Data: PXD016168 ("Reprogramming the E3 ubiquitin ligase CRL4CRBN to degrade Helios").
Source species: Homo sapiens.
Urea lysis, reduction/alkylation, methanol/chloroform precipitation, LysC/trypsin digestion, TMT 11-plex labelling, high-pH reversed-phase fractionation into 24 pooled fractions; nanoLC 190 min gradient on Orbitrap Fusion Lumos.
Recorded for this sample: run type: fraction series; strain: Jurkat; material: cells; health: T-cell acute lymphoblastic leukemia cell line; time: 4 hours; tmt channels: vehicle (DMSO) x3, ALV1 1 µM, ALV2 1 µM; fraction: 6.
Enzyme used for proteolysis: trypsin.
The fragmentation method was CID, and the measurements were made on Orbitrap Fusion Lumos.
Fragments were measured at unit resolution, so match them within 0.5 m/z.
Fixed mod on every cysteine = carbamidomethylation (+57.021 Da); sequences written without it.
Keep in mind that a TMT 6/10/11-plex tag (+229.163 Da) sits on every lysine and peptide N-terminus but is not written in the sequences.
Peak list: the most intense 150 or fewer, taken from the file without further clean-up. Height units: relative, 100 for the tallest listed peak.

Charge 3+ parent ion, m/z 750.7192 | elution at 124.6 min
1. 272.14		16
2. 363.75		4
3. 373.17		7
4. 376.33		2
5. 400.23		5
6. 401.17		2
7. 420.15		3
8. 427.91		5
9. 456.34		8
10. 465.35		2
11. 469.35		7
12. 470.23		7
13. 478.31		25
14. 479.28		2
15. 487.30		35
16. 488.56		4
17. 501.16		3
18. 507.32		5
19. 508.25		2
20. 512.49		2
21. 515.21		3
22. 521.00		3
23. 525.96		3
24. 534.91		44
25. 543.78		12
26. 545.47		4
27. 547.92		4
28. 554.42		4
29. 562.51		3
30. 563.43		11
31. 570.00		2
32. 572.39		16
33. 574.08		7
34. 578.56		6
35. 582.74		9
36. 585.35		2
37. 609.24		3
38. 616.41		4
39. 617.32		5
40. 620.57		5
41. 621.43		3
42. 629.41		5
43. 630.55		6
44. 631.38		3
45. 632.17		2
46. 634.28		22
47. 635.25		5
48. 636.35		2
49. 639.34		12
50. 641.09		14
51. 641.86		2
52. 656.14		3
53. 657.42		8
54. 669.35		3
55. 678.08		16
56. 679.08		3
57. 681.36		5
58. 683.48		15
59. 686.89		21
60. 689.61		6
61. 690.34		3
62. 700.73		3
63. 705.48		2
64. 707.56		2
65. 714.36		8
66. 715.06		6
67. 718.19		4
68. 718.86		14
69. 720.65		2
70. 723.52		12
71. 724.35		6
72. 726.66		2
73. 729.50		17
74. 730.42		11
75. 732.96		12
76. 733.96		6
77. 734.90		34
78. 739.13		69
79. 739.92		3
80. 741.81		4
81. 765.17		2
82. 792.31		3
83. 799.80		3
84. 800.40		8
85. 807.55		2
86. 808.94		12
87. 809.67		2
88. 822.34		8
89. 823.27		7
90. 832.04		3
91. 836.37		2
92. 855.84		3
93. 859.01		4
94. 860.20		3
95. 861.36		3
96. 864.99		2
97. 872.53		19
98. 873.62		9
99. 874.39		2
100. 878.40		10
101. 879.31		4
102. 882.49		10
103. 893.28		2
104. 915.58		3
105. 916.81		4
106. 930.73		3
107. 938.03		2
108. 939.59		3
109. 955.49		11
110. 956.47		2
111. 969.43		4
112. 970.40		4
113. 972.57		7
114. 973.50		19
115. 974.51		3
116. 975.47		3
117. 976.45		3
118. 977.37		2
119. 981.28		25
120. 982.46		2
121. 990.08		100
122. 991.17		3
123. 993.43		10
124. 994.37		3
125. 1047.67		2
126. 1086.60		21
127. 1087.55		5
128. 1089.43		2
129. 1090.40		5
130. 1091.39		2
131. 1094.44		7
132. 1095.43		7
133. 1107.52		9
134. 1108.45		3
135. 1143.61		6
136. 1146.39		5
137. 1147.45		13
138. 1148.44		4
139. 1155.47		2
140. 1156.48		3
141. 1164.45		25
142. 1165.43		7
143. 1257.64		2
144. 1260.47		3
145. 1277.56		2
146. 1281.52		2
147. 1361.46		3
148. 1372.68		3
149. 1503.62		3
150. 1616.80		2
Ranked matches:
  LLSNSQTLGNDMLM[+15.9949]NTPR	0.99
Modifications: oxidation on M14
Elemental formula: C90[13C]4H161N26[15N]O32S2
Theoretical neutral mass: 2249.1347 Da
Explained intensity: 45%
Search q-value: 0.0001
Protein: TIMELESS-interacting protein (TIPIN, Q9BVW5)
Organism: Homo sapiens
Residues whose order the peaks leave open: L1-L2, S3-N4, S5-Q6, M12-L13, P17-R18
What each peak is: 272.14 -> y2, 373.17 -> y3, 487.30 -> y4, 634.28 -> y5, 878.40 -> y7, 993.43 -> y8, 1107.52 -> y9, 1164.45 -> y10, 582.74 -> y10++, 1277.56 -> y11, 456.34 -> b2, 657.42 -> b4, 872.53 -> b6, 973.50 -> b7, 1086.60 -> b8, 543.78 -> b8++, 1143.61 -> b9, 572.39 -> b9++, 1257.64 -> b10, 1372.68 -> b11, 686.89 -> b11++, 1616.80 -> b13, 808.94 -> b13++, 882.49 -> b14++, 990.08 -> b16++, 470.23 -> y4-NH3, 861.36 -> y7-NH3, 1147.45 -> y10-NH3, 955.49 -> b7-H2O, 563.43 -> b9-H2O++, 678.08 -> b11-H2O++, 639.34 -> y11++ or b4-H2O, 635.25 -> y5 isotope, 873.62 -> b6 isotope, 879.31 -> y7 isotope, 974.51 -> b7 isotope, 994.37 -> y8 isotope, 1087.55 -> b8 isotope, 1108.45 -> y9 isotope, 1148.44 -> y10-NH3 isotope, 1165.43 -> y10 isotope